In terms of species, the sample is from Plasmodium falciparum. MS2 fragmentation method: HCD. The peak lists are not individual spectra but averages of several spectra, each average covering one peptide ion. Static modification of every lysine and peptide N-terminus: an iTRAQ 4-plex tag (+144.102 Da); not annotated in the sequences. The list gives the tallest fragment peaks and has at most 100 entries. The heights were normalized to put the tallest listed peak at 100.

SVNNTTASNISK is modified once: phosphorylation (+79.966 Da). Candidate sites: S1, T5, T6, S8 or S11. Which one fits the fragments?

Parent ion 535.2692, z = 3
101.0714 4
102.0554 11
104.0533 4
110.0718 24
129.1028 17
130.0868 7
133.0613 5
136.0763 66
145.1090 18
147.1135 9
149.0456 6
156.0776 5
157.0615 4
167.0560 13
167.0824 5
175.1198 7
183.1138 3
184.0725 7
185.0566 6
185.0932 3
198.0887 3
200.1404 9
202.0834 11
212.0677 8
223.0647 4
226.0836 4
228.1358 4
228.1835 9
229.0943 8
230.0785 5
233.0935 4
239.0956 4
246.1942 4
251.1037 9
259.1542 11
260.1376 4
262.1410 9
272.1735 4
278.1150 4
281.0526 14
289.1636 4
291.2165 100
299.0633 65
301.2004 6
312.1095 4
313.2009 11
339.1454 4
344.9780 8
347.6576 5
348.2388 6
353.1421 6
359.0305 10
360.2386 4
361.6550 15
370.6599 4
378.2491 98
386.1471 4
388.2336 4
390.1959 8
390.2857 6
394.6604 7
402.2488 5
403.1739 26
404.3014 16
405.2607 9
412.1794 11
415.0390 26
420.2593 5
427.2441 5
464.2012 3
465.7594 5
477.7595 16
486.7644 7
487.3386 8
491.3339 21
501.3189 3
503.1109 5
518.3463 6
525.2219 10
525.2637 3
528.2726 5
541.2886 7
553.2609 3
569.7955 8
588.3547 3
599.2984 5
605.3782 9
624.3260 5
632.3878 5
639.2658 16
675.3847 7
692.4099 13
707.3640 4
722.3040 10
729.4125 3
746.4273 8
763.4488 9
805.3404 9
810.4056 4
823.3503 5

A fit to b(1) at 312.1095, b(3) at 525.2219 and b(4) at 639.2658 is obtained with S1 and not with T5. What is seen for b(1) at 312.1095, b(3) at 525.2219 and b(4) at 639.2658 fits S1 and does not fit T6. b(3) at 525.2219, b(4) at 639.2658 and y(5) at 692.4099 can be matched with the modification on S1, but not with it on S8. Answer: S1 (S[+79.9663]VNNTTASNISK).

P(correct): 0.99
Annotation:
291.2165,y(1)
378.2491,y(2)
491.3339,y(3)
145.1090,whole tag
639.2658,b(4)
692.4099,y(5)
313.2009,b(2)-H3PO4
525.2219,b(3)
722.3040,b(5)-H2O
605.3782,y(4)
763.4488,y(6)
746.4273,y(6)-NH3
541.2886,b(4)-H3PO4
675.3847,y(5)-NH3
427.2441,b(3)-H3PO4
823.3503,b(6)-H2O
312.1095,b(1)
360.2386,y(2)-H2O
588.3547,y(4)-NH3